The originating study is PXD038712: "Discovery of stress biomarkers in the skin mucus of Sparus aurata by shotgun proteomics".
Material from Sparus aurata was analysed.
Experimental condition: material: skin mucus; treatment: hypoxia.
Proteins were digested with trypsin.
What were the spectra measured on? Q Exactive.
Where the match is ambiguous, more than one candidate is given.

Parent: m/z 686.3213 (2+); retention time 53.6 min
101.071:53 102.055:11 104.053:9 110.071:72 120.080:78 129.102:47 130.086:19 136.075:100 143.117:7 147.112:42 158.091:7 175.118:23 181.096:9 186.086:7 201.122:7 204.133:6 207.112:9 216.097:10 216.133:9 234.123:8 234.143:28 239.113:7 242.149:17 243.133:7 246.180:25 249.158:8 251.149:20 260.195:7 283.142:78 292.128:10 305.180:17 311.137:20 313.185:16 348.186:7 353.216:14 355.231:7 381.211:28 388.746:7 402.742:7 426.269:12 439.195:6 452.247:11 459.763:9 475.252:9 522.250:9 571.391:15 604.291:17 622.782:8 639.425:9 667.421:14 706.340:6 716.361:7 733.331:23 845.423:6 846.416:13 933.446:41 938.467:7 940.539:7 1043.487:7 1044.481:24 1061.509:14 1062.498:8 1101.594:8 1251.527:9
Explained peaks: 136.075 is imm Y, 120.080 is imm F, 283.142 is a2, 101.071 is imm Q, 129.102 is y1-H2O, 147.112 is y1, 933.446 is y8, 246.180 is y2, 1044.481 is y9-NH3, 733.331 is y6, 311.137 is b2, 130.086 is y1-NH3, 604.291 is y5, 1061.509 is y9, 846.416 is y7, 102.055 is imm E, 292.128 is internal YQ, 216.097 is internal QS, 475.252 is y4, 522.250 is y9-H2O^2, 243.133 is internal LE, 1043.487 is y9-H2O, 201.122 is internal SL, 439.195 is b3
First choice: FYQSLEENDVK
Certainty: 90%
Mods: none
Species: Sparus aurata
Observed mass: 1370.628 Da